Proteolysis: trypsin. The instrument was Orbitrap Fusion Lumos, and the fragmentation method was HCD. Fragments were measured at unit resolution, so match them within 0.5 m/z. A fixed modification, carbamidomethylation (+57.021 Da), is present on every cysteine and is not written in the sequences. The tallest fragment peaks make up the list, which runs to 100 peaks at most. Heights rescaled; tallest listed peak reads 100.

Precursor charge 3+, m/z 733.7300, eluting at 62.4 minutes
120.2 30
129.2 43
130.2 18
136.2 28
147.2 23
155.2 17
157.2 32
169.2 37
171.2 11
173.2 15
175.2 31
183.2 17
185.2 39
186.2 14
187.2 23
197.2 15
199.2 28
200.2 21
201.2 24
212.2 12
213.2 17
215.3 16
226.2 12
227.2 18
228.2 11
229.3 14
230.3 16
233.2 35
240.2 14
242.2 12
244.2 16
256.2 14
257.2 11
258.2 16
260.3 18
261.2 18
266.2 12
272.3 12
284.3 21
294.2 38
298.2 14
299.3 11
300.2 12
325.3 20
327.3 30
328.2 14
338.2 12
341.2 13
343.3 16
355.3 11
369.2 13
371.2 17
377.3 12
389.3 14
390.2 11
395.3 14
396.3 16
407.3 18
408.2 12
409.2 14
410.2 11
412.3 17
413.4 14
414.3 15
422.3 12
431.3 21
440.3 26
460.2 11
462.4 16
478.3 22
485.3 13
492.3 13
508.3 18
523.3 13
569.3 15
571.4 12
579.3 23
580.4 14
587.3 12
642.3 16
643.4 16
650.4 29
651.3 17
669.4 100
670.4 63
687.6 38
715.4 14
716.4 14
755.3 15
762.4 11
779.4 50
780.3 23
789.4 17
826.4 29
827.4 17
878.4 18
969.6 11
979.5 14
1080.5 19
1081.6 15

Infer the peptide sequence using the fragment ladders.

The precursor sits at m/z 733.7300 with charge 3+, so the neutral mass is 2198.168 Da.

The y ladder begins at 19.018 (water plus a proton) and is read from the C-terminus:
y1 175.2: +156.2 = R
y2 338.2: +163.0 = Y
y3 409.2: +71.0 = A
y4 508.3: +99.1 = V
y5 579.3: +71.0 = A
y6 650.4: +71.1 = A
y7 779.4: +129.0 = E
y8 878.4: +99.0 = V
y9 979.5: +101.1 = T
y10 1080.5: +101.0 = T
What is left from the last y ion to MH+: 1118.7 = an open gap

b series (read from the N-terminus; start 1.007, a proton):
b2 185.2: +184.2 = tentatively A + L/I, or P + S, order unknown
b3 284.3: +99.1 = V
b4 431.3: +147.0 = tentatively F, or M(+15.99)
b6 642.3: +211.0 = tentatively N + P, order unknown
b7 755.3: +113.0 = L/I
b8 826.4: +71.1 = A

From b 826.4, y 1080.5 and the neutral mass: 293.3 = tentatively H + R, order unknown

Partial sequence: {184.2}V{147.0}{211.0}LA{293.3}TTVEAAVAYR. L is written for L/I.

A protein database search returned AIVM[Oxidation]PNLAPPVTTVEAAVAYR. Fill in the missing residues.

184.2 = AI (calculated 184.121)
147.0 = M[Oxidation] (calculated 147.035)
211.0 = PN (calculated 211.096)
293.3 = PPV (calculated 293.174)
Whole peptide: calculated 2198.177 Da, measured 2198.168.

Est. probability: 99%
What each peak is:
| m/z | ion |
|---|---|
| 136.2 | imm. Y |
| 157.2 | a2 |
| 175.2 | y1 |
| 185.2 | b2 |
| 256.2 | a3 |
| 266.2 | b3-H2O |
| 284.3 | b3 |
| 338.2 | y2 |
| 409.2 | y3 |
| 431.3 | b4 |
| 508.3 | y4 |
| 579.3 | y5 |
| 642.3 | b6 |
| 650.4 | y6 |
| 687.6 | y13²⁺ |
| 755.3 | b7 |
| 779.4 | y7 |
| 780.3 | y7+i |
| 826.4 | b8 |
| 827.4 | b8+i |
| 878.4 | y8 |
| 979.5 | y9 |
| 1080.5 | y10 |
| 1081.6 | y10+i |